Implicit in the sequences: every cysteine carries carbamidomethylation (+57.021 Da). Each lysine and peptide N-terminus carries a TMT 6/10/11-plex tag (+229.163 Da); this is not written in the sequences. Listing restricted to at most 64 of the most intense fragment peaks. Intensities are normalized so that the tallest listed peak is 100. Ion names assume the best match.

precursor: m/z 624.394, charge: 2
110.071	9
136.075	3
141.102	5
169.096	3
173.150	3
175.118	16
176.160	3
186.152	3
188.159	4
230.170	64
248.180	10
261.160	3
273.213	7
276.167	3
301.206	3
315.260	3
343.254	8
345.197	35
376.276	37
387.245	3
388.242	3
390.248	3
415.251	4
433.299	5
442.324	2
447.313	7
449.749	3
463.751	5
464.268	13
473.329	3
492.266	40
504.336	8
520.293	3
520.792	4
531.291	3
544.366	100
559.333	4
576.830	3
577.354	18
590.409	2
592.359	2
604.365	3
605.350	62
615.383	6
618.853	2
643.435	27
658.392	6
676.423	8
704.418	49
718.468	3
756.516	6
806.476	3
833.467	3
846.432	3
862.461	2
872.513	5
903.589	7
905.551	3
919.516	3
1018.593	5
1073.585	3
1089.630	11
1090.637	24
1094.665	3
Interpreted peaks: 376.276 -> y1 +K, 447.313 -> y2 +A, 544.366 -> y3 +P, 643.435 -> y4 +V, 756.516 -> y5 +L, 903.589 -> y6 +F, 345.197 -> b1 +D, 492.266 -> b2 +F, 605.350 -> b3 +L, 704.418 -> b4 +V, 872.513 -> b6 +PA, 464.268 -> a2, 577.354 -> a3, 676.423 -> a4, 615.383 -> precursor-H2O 2+, 141.102 -> int. PA-CO, 169.096 -> int. PA, 261.160 -> int. FL, 230.170 -> cleaved tag
Suggested sequence: DFLVPAK - 75% or DFIVPAK - 20%
Observed mass: 1246.773 Da

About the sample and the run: Organisms in this study: Homo sapiens and Mus musculus. The sample: method: TMT isobaric labelling, high pH reversed-phase fractionation, nanoLC-MS/MS DDA; fraction: fraction 3. The proteins were cleaved with trypsin. Fragmentation was done with HCD.